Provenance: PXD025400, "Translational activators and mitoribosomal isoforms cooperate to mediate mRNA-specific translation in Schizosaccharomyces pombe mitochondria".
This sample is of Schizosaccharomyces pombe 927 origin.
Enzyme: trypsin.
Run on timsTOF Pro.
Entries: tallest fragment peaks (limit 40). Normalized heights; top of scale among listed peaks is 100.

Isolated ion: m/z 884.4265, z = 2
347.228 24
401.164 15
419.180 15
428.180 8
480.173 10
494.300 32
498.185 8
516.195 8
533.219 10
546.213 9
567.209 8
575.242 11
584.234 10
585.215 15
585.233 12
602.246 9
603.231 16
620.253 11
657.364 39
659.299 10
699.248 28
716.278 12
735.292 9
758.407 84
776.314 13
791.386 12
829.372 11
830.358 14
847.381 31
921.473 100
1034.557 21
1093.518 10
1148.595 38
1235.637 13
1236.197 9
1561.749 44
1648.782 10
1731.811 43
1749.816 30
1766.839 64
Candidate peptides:
  TSTENSNIYTYFVTK, high, 99%
Modifications: none
Calculated mass: 1766.8363 Da
Mass error: +1.2 ppm
Explained intensity: 65%
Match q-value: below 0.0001
Protein: Probable NAD-specific glutamate dehydrogenase (gdh2, Q9USN5)
Residues: 238-252
Organism: Schizosaccharomyces pombe
Precursor neutral mass: 1766.838 Da
Order taken from the database: T1-E4, V13-K15
Matched peaks: 347.228 y3, 401.164 b4-18, 419.180 b4, 428.180 YTY internal, 494.300 y4, 516.195 b5-17, 533.219 b5, 602.246 b6-18, 603.231 b6-17, 620.253 b6, 657.364 y5, 716.278 b7-18, 758.407 y6, 829.372 b8-18, 830.358 b8-17, 847.381 b8, 921.473 y7, 1034.557 y8, 1148.595 y9, 1235.637 y10, 1561.749 y13-18, 1648.782 y14-18